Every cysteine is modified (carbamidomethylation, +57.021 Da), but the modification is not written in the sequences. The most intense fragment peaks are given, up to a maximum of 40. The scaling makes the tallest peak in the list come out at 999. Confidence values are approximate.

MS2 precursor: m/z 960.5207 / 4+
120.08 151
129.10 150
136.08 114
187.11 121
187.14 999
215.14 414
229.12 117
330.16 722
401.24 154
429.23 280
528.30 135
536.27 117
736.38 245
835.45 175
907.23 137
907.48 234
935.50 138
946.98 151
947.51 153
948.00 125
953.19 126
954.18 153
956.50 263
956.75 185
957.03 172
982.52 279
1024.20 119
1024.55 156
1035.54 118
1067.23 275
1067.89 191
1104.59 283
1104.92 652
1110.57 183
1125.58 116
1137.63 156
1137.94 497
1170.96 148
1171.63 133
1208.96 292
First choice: TLDVVLEEHLKEIADLKKQELFHQFVSLSTSGGK
Probability: 90%
Next best: none in contention
Precursor mass error: +0.5 ppm
Matched intensity: 60%
Backbone bonds with an ion: 9 of 33
Protein: HEAT repeat-containing protein 1 (HEATR1, Q9H583)
Protein's organism: Homo sapiens
Assigned peaks:
| m/z | ion |
|---|---|
| 536.27 | y6 |
| 736.38 | y8 |
| 835.45 | y9 |
| 982.52 | y10 |
| 1110.57 | y11 |
| 1104.59 | y29 3+ |
| 1208.96 | y32 3+ |
| 215.14 | b2 |
| 330.16 | b3 |
| 429.23 | b4 |
| 528.30 | b5 |
| 953.19 | b24 3+ |
| 129.10 | y1-H2O |
| 187.11 | y2-NH3 |
| 187.14 | a2 |
| 401.24 | a4 |
| 229.12 | internal LD |
| 120.08 | imm. F |
| 1104.92 | y29 3+ isotope |

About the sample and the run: Sample species: Homo sapiens. The sample: extract: whole proteome; method: triplex SILAC (light/medium/heavy), basic reversed-phase fractionation, Q Exactive; silac mix: light lenalidomide 1 uM, medium lenalidomide 10 uM, heavy DMSO; fraction: 07. enzyme=trypsin. The spectra were recorded with HCD fragmentation.